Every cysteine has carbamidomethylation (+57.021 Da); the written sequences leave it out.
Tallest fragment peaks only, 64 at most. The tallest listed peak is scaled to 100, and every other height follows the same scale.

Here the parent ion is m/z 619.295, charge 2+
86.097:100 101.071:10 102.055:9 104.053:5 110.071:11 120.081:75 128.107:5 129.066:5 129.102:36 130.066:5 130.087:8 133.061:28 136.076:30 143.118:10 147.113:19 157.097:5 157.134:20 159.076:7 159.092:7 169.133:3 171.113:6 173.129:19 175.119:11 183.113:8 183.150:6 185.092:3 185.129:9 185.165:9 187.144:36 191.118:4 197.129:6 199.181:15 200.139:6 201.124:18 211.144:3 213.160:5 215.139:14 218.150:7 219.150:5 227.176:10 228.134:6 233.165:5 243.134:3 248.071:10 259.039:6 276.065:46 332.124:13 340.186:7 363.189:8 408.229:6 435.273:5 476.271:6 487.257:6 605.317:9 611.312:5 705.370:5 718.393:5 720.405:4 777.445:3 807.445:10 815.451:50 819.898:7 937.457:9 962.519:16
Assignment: DCFPIQ[Deamidated]LSEK (0.99)
Modifications: deamidation on Q6; Theoretical neutral mass: 1236.5696 Da; Stretches of unproven order: D1-C2, S8-E9
Ion assignments:
86.097,Imm-L/I
102.055,Imm-E
120.081,Imm-F
129.102,y1-H2O
130.087,y1-NH3
147.113,y1
173.129,internal LS-CO
183.113,internal LS-H2O
183.150,internal PI-CO
201.124,internal LS
211.144,internal PI
215.139,internal IQ[Deamidated]-CO
243.134,internal IQ[Deamidated]
248.071,a2
276.065,b2
340.186,internal PIQ[Deamidated]
363.189,y3
408.229,y7 2+
476.271,y4
487.257,internal FPIQ[Deamidated]
605.317,y5
718.393,y6
815.451,y7
962.519,y8

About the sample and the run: Proteolysis: trypsin.